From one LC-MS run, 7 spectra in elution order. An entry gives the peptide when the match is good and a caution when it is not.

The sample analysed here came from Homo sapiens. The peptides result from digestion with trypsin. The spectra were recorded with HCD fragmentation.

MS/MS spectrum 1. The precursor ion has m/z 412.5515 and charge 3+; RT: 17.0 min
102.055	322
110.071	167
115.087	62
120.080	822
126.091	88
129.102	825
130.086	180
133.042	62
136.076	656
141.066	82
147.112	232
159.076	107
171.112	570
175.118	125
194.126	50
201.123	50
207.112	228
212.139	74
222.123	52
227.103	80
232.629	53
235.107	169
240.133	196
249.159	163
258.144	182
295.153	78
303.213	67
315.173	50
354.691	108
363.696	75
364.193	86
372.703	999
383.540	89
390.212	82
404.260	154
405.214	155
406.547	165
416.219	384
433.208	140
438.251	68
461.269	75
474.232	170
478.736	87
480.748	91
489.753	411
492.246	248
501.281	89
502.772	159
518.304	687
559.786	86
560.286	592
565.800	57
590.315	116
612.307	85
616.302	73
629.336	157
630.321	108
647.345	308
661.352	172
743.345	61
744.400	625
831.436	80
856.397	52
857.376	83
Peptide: (ac)-SKFSPENTRK, probability 99%
Formula: C53H86N16O18
Calculated mass: 1234.6306 Da
Precursor mass error: +1.7 ppm
Protein match: Antithrombin-III (SERPINC1, P01008)
Peaks accounted for: 102.06 is a1; 120.08 is imm F; 129.10 is y1-H2O; 130.09 is y1-NH3; 147.11 is y1; 207.11 is internal-FS-CO; 227.10 is internal-PE; 235.11 is internal-FS; 240.13 is b2-H2O; 258.14 is b2; 295.15 is b5++; 303.21 is y2; 315.17 is y5-H2O++; 363.70 is y6-H2O++; 364.19 is y6-NH3++; 372.70 is y6++; 404.26 is y3; 405.21 is b3; 406.55 is precursor-H2O+++; 416.22 is y7++; 474.23 is b4-H2O; 480.75 is y8-H2O++; 489.75 is y8++; 492.25 is b4; 501.28 is y4-NH3; 518.30 is y4; 629.34 is y5-H2O; 630.32 is y5-NH3; 647.35 is y5; 744.40 is y6; 831.44 is y7

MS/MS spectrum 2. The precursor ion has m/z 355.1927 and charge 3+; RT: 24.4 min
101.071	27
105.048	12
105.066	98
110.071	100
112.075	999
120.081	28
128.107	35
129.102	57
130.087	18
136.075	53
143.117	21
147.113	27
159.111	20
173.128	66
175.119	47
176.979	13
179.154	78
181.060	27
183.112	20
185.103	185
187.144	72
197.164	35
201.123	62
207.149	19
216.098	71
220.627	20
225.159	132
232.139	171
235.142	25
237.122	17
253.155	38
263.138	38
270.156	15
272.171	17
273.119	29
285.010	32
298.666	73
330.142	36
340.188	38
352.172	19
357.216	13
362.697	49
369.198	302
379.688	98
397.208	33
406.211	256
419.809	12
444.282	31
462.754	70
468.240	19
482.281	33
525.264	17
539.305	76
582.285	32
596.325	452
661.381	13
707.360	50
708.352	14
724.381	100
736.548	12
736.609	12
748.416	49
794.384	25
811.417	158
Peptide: (ac)-PISQGGIHGR, probability 99%
Formula: C45H74N16O14
Calculated mass: 1062.5570 Da
Precursor mass error: -0.7 ppm
Peaks accounted for: 101.07 is imm Q; 110.07 is imm H; 112.08 is a1; 173.13 is internal-IS-CO; 175.12 is y1; 183.11 is internal-IS-H2O; 185.10 is y3++; 201.12 is internal-IS; 216.10 is internal-SQ; 225.16 is a2; 232.14 is y2; 235.14 is b2-H2O; 253.16 is b2; 270.16 is y5++; 273.12 is internal-SQG; 298.67 is y6++; 330.14 is internal-SQGG; 340.19 is b3; 352.17 is y3-NH3; 362.70 is y7++; 369.20 is y3; 397.21 is y8-H2O++; 406.21 is y8++; 462.75 is y9++; 468.24 is b4; 482.28 is y4; 525.26 is b5; 539.31 is y5; 582.29 is b6; 596.33 is y6; 707.36 is y7-NH3; 724.38 is y7; 794.38 is y8-NH3; 811.42 is y8

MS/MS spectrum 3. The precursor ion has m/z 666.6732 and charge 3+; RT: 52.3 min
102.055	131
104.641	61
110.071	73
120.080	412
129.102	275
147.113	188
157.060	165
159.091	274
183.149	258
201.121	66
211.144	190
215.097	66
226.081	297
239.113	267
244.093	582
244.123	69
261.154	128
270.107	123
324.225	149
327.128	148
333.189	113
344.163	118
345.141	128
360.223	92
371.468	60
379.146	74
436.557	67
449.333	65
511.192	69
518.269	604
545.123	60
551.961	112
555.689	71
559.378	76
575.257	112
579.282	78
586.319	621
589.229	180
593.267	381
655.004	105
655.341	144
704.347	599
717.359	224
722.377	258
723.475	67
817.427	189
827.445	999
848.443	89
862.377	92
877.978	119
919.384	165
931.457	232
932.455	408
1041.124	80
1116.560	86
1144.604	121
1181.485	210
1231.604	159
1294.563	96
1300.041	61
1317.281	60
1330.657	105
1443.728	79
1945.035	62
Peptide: (ac)-SNTPILVDGKDVMPEVNK, probability 90%
Formula: C86H144N22O30S
Calculated mass: 1997.0139 Da
Precursor mass error: -8.1 ppm
Protein match: Glucose-6-phosphate isomerase (GPI, P06744)
Peaks accounted for: 102.06 is a1; 129.10 is y1-H2O; 147.11 is y1; 226.08 is b2-H2O; 244.09 is b2; 261.15 is y2; 324.23 is internal-PIL; 327.13 is b3-H2O; 345.14 is b3; 360.22 is y3; 586.32 is y5; 717.36 is y6; 722.38 is y13++; 827.45 is y15++; 877.98 is y16++; 931.46 is y8; 1116.56 is y10; 1231.60 is y11; 1330.66 is y12; 1443.73 is y13

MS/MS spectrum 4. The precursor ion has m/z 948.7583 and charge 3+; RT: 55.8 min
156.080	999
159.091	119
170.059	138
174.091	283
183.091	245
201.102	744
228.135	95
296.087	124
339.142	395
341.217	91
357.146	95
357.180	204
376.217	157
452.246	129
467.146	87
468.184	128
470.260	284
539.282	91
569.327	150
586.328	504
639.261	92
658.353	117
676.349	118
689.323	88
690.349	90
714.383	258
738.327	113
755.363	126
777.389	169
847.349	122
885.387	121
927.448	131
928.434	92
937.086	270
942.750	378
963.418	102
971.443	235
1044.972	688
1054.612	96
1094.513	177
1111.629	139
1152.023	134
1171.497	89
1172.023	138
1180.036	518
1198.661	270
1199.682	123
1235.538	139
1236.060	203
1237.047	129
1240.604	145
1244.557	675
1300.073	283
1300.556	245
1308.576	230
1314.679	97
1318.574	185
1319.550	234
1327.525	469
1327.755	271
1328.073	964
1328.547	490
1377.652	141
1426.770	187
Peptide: (ac)-WQEGNVFSC(cam)SVMHEALHNHYTQK, probability 99%
Formula: C124H178N36O38S2
Calculated mass: 2843.2544 Da
Precursor mass error: -0.5 ppm
Protein match: Immunoglobulin heavy constant gamma 4 (IGHG4, P01861)
Peaks accounted for: 159.09 is imm W; 201.10 is a1; 339.14 is b2-H2O; 376.22 is y3; 468.18 is b3-H2O; 539.28 is y4; 639.26 is b5-H2O; 676.35 is y5; 689.32 is y11++; 738.33 is b6-H2O; 885.39 is b7-H2O; 927.45 is y7; 942.75 is precursor-H2O+++; 971.44 is y16++; 1044.97 is y17++; 1094.51 is y18++; 1180.04 is y20++; 1235.54 is y21-H2O++; 1236.06 is y21-NH3++; 1240.60 is y10; 1244.56 is y21++; 1300.07 is y22-NH3++; 1308.58 is y22++; 1318.57 is b11-H2O; 1319.55 is b11-NH3; 1377.65 is y11

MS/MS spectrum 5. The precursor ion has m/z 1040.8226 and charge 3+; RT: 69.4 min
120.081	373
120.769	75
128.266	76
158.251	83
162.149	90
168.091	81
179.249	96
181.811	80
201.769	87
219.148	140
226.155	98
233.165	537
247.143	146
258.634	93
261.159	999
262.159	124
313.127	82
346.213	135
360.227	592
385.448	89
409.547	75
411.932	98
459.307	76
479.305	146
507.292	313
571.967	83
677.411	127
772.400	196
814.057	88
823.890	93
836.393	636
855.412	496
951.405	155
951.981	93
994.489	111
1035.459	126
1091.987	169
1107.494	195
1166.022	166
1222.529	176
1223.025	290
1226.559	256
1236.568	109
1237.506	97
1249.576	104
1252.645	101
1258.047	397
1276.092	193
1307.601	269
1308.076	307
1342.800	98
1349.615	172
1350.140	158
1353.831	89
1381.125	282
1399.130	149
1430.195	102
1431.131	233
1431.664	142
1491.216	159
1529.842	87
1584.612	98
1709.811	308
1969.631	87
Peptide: FLVFVANFDENDPKTFEGVDPQTTSM(ox)R, probability 90%
Formula: C139H206N34O46S
Calculated mass: 3119.4546 Da
Precursor mass error: -2.8 ppm
Protein match: Rab GDP dissociation inhibitor alpha (GDI1, P31150)
Peaks accounted for: 120.08 is imm F; 219.15 is internal-VF-CO; 226.16 is internal-PK; 233.17 is a2; 247.14 is internal-VF; 261.16 is b2; 346.21 is internal-VFV; 360.23 is b3; 507.29 is b4; 677.41 is b6; 836.39 is y7; 855.41 is y15++; 951.41 is y8; 1091.99 is y19++; 1107.49 is y10; 1222.53 is y21++; 1223.03 is y21++ isotope; 1236.57 is y11; 1258.05 is y22++; 1307.60 is y23++; 1381.13 is y24++; 1709.81 is y15

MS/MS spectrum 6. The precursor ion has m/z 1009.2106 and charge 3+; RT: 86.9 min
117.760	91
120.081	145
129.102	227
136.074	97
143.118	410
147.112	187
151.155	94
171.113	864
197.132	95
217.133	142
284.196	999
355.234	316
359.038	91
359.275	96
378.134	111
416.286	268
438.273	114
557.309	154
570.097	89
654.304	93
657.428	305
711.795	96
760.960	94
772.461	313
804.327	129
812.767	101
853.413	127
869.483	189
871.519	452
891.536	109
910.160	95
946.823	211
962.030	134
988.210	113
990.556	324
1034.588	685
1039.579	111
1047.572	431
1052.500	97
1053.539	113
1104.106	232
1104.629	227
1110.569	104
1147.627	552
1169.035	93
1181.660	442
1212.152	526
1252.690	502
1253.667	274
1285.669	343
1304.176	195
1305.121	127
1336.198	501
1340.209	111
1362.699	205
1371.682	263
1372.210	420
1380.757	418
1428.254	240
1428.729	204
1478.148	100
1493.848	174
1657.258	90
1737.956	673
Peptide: AVLATM(ox)ESLNGGKPFLQAFYVDLQGVIK, probability 99%
Formula: C139H221N33O40S
Calculated mass: 3024.5994 Da
Precursor mass error: +3.5 ppm
Protein match: Retinal dehydrogenase 2 (ALDH1A2, O94788)
Peaks accounted for: 120.08 is imm F; 129.10 is y1-H2O; 136.07 is imm Y; 143.12 is a2; 147.11 is y1; 171.11 is b2; 284.20 is b3; 355.23 is b4; 378.13 is internal-TM(ox)E; 416.29 is y4; 438.27 is b5-H2O; 557.31 is internal-PFLQA; 657.43 is y6; 772.46 is y7; 869.48 is y15++; 871.52 is y8; 962.03 is y17++; 990.56 is y18++; 1034.59 is y9; 1047.57 is y19++; 1104.11 is y20++; 1147.63 is y21++; 1181.66 is y10; 1212.15 is y22++; 1252.69 is y11; 1253.67 is y23-CH4SO++; 1285.67 is y23++; 1336.20 is y24++; 1362.70 is y25-H2O++; 1380.76 is y12; 1428.25 is y26++; 1493.85 is y13; 1737.96 is y15

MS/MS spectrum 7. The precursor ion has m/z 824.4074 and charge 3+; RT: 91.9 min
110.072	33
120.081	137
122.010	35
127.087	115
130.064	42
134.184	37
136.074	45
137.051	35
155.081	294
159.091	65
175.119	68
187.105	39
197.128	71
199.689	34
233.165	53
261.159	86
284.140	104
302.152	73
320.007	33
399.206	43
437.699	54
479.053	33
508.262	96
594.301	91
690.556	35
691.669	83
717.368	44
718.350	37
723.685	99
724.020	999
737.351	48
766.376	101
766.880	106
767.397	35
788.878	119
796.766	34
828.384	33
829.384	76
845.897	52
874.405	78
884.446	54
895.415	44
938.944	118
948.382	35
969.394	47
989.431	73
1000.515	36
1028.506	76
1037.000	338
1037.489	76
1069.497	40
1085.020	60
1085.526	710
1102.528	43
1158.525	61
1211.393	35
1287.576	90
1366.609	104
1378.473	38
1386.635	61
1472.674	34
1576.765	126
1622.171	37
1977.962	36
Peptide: GPFPPVWNPITYLDHNN(deam)FWR, probability 55% / GPFPPVWNPITYLDHN(deam)NFWR, probability 35%
Protein match: Amine oxidase [flavin-containing] B (MAOB, P27338)
Peaks accounted for for the leading candidate: 110.07 is imm H; 120.08 is imm F; 127.09 is a2; 136.07 is imm Y; 155.08 is b2; 159.09 is imm W; 175.12 is y1; 197.13 is internal-PV; 284.14 is b3-H2O; 302.15 is b3; 399.21 is b4; 437.70 is y6++; 508.26 is y3; 594.30 is internal-PPVWN; 724.02 is y17+++; 737.35 is y5; 788.88 is y12++; 845.90 is y13++; 874.41 is y6; 938.94 is y14++; 989.43 is y7; 1028.51 is y16-NH3++; 1037.00 is y16++; 1085.53 is y17++; 1102.53 is y8; 1366.61 is y10; 1576.77 is y12